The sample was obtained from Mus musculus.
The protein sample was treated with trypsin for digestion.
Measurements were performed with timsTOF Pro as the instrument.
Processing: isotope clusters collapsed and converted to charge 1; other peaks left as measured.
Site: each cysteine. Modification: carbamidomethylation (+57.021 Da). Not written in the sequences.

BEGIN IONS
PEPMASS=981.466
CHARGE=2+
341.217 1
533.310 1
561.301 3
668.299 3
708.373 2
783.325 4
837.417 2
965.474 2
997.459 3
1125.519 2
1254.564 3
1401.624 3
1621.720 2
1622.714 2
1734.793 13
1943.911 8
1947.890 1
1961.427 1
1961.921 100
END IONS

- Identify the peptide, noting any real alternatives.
  1. NIIGYFEQK(hib)DSENYR	probable, 90%

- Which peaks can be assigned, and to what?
  b3 at 341.217, a5 at 533.310, b5 at 561.301, y5 at 668.299, b6 at 708.373, y6 at 783.325, b7 at 837.417, b8 at 965.474, y7 at 997.459, y8 at 1125.519, y9 at 1254.564, y10 at 1401.624, y12 at 1621.720, y12 isotope at 1622.714, y13 at 1734.793, prec at 1961.921

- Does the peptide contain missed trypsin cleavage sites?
  The peptide contains none.

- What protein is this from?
  Endoplasmic reticulum resident protein 44 (Erp44, Q9D1Q6), residues 162 to 176.